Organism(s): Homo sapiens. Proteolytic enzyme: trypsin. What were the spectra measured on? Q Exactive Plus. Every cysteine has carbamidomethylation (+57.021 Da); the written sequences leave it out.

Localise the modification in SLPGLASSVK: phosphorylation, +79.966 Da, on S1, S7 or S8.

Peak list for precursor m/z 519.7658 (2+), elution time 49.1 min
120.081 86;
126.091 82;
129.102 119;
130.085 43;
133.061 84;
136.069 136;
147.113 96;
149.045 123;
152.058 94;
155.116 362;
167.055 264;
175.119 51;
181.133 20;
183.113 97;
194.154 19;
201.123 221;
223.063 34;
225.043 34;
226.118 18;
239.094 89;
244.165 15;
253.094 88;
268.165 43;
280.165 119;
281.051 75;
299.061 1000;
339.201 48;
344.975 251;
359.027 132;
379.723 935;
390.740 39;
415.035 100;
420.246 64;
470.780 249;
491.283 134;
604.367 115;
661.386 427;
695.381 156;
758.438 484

Putting the modification on S1 matches y8^2 at 379.723, y7 at 661.386 and y8 at 758.438; putting it on S7 does not. Modification at S1 explains y8^2 at 379.723, y7 at 661.386 and y8 at 758.438; modification at S8 does not. The modified residue is S1: S[+79.9663]LPGLASSVK.

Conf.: high
Fragment ions:
147.11,y1
420.25,y4
491.28,y5
604.37,y6
661.39,y7
758.44,y8
379.72,y8^2
129.10,y1-H2O
130.09,y1-NH3
183.11,b2-H3PO4
280.17,b3-H3PO4
253.09,a2
470.78,p-H3PO4^2
268.17,int. LPG
339.20,int. PGLA